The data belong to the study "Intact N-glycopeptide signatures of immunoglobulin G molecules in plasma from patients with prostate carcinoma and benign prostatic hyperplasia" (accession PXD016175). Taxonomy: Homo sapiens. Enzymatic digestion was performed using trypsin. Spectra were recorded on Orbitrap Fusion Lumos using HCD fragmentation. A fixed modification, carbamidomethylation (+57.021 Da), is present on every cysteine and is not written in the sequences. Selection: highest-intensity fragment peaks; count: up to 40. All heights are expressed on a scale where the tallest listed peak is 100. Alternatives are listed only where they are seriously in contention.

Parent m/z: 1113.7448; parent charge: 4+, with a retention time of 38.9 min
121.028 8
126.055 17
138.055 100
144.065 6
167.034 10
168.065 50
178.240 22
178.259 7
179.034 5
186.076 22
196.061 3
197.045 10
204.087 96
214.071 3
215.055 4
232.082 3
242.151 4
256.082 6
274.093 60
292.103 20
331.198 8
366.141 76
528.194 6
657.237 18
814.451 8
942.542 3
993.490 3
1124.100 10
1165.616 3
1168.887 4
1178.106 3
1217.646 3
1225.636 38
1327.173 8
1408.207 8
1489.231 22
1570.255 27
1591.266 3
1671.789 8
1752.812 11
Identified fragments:
  331.198 y3
  814.451 y7
  942.542 y8
  242.151 b2
  138.055 HexNAc fragment
  144.065 HexNAc fragment
  168.065 HexNAc-2H2O
  186.076 HexNAc-H2O
  204.087 HexNAc
  274.093 NeuAc-H2O
  292.103 NeuAc
  366.141 HexHexNAc
  528.194 Hex2HexNAc
  657.237 HexHexNAcNeuAc
  1124.100 Y0 2+
  1225.636 Y1 2+
  1327.173 Y2 2+
  1408.207 Y3 2+
  1489.231 Y4 2+
  1570.255 Y5 2+
Best match: LQAPLN[Glycan:HexNAc4Hex5NeuAc2]YTEFQKPICLPSK (90%)
Mods: an N-glycan of composition HexNAc4Hex5NeuAc2 on N6; Molecular formula: C187H299N31O90S; Mass error: +0.2 ppm; Matched intensity: 81%; Source protein: Plasma kallikrein (KLKB1, P03952); Organism: Homo sapiens; Observed mass: 4450.950 Da; Order not shown by the fragments: L1-Q2, A3-Q11, P13-L16, P17-K19